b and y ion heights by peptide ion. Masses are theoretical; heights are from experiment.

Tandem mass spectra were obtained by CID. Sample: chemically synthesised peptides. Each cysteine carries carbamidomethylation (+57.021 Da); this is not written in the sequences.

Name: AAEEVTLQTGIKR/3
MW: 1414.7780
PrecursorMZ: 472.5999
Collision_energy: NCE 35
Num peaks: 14
143.081 50 b2
272.124 40 b3
287.687 10 y5++
351.716 80 y6++
401.167 70 b4
408.259 150 y7++
416.298 10 y3
458.782 420 y8++
500.235 60 b5
508.317 380 y9++
572.838 360 y10++
601.283 90 b6
637.359 999 y11++
672.878 140 y12++

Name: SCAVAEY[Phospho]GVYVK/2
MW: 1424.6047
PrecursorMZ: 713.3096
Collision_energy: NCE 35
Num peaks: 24
246.181 20 y2
248.070 70 b2
319.107 240 b3
409.245 80 y3
418.175 210 b4
469.207 10 y7++
489.213 70 b5
504.726 20 y8++
508.313 20 y4
554.260 50 y9++
565.334 130 y5
589.778 40 y10++
618.255 70 b6
669.794 70 y11++
808.364 150 y6
861.285 60 b7
918.306 20 b8
937.407 210 y7
1008.444 999 y8
1017.375 90 b9
1107.512 230 y9
1178.549 180 y10
1180.438 80 b10
1279.506 90 b11

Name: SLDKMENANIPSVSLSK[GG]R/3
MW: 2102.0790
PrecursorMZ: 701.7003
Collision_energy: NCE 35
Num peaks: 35
316.150 10 b3
352.706 20 y5++
402.240 20 y6++
417.257 60 y2
444.245 30 b4
445.756 20 y7++
494.283 999 y8++
502.229 140 b9++
504.289 210 y3
550.825 120 y9++
558.771 370 b10++
575.286 30 b5
607.298 40 b11++
607.846 50 y10++
617.373 110 y4
643.365 50 y11++
650.814 10 b12++
704.328 50 b6
743.864 20 b14++
764.908 10 y13++
800.406 40 b15++
803.473 190 y6
818.371 20 b7
830.428 30 y14++
843.922 40 b16++
889.408 50 b8
890.505 140 y7
894.475 20 y15++
951.989 50 y16++
964.991 20 b17++
987.558 999 y8
1003.451 290 b9
1008.531 30 y17++
1100.642 40 y9
1116.535 390 b10

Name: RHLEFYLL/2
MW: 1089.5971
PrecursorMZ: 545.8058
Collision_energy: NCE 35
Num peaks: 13
245.186 90 y2
294.167 20 b2
407.251 40 b3
408.249 30 y3
423.716 420 b6++
467.755 20 y7++
480.259 999 b7++
536.294 190 b4
555.318 10 y4
683.362 120 b5
684.360 50 y5
846.426 380 b6
959.510 100 b7

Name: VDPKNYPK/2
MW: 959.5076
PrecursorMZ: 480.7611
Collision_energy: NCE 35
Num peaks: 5
215.103 20 b2
373.713 999 y6++
431.227 30 y7++
521.272 20 y4
746.420 80 y6

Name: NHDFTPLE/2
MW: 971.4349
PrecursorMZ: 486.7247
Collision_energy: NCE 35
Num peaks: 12
148.060 170 y1
252.109 20 b2
261.145 40 y2
356.656 250 b6++
358.197 939 y3
413.198 300 b7++
429.703 70 y7++
459.245 170 y4
514.204 60 b4
615.252 999 b5
712.305 30 b6
825.389 819 b7

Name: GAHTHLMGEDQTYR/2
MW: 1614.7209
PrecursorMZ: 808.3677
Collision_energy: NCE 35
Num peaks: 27
266.125 42 b3
338.182 32 y2
367.172 128 b4
439.230 32 y3
504.231 149 b5
525.227 11 b10++
567.289 478 y4
589.256 117 b11++
617.315 393 b6
625.285 53 y10++
639.780 64 b12++
675.809 170 y11++
682.315 244 y5
721.312 159 b13++
744.338 531 y12++
748.356 340 b7
779.857 53 y13++
868.380 680 y7
934.420 149 b9
999.420 999 y8
1049.447 340 b10
1112.504 659 y9
1177.505 53 b11
1249.563 627 y10
1278.553 21 b12
1350.611 287 y11
1441.616 96 b13

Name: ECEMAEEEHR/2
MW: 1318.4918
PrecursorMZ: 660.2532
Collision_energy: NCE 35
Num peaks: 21
290.081 100 b2
312.178 280 y2
350.156 20 y5++
419.123 170 b3
441.220 380 y3
451.195 170 y7++
515.717 180 y8++
550.164 90 b4
570.263 759 y4
573.197 130 b9++
595.732 410 y9++
621.201 340 b5
699.306 689 y5
750.243 120 b6
770.343 999 y6
879.286 20 b7
901.383 340 y7
1008.328 130 b8
1030.426 480 y8
1145.387 170 b9
1190.457 70 y9

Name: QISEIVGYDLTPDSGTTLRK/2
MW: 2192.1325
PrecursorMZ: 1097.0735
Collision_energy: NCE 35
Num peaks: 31
458.225 26 b4
517.346 26 y4
538.291 13 y10++
571.309 39 b5
652.346 53 y12++
670.377 53 b6
675.415 53 y6
727.398 26 b7
733.878 13 y13++
762.447 880 y7
811.923 92 y15++
868.465 118 y16++
877.474 53 y8
890.462 79 b8
932.986 26 y17++
974.527 999 y9
976.502 158 y18++
1005.489 131 b9
1024.021 131 b19++
1033.044 79 y19++
1075.574 394 y10
1118.573 26 b10
1188.658 605 y11
1219.620 118 b11
1303.685 342 y12
1431.700 66 b13
1466.749 171 y13
1523.770 644 y14
1622.838 237 y15
1735.922 39 y16
1951.997 26 y18